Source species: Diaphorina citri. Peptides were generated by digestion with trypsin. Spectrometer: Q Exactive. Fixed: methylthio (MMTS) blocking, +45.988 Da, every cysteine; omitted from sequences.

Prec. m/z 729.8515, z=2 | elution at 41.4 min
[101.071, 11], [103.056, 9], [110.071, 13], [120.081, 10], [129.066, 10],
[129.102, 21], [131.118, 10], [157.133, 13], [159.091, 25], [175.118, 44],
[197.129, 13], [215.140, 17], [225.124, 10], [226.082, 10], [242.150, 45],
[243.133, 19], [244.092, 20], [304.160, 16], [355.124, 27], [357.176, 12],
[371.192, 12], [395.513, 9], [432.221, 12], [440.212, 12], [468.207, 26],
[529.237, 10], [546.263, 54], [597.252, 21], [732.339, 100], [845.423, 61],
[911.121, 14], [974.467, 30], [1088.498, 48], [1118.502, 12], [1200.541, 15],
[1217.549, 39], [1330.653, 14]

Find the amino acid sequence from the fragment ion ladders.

The 2+ precursor at m/z 729.8515 corresponds to a neutral mass of 1457.688 Da.

The y series is read from the C-terminus and starts from water plus a proton (19.018):
y1 175.118: +156.100 = R
y2 304.160: +129.042 = E
y3 432.221: +128.061 = Q
y4 546.263: +114.042 = N
y5 732.339: +186.076 = W
y6 845.423: +113.084 = L/I
y7 974.467: +129.044 = E
y8 1088.498: +114.031 = N
y9 1217.549: +129.051 = E
How far from the last y ion to MH+? 241.15 = possibly L/I + Q

The b ladder begins at 1.007 (a proton) and is read from the N-terminus:
b(n) 129.066: +128.059 = possibly Q, or A + G
b(n) 242.150: +113.084 = L/I
b(n) 371.192: +129.042 = E

The steps fix [128.059]LENELWNQER, where a mass stands for residues that they leave open. Read L as L or I.

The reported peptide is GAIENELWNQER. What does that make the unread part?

128.059 = GA (calculated 128.059)
The whole peptide comes to 1457.690 Da, against 1457.688 measured.

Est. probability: 99%
Matched peaks: 732.339: y5 | 845.423: y6 | 546.263: y4 | 1088.498: y8 | 242.150: b3 | 175.118: y1 | 1217.549: y9 | 974.467: y7 | 468.207: b5-NH3 | 159.091: Imm-W | 597.252: b6-NH3 | 244.092: int EN | 243.133: int IE | 215.140: int IE-CO | 304.160: y2 | 371.192: b4 | 357.176: int IEN | 432.221: y3 | 101.071: a2 | 529.237: y4-NH3 | 225.124: int IE-H2O | 129.066: b2 | 226.082: int EN-H2O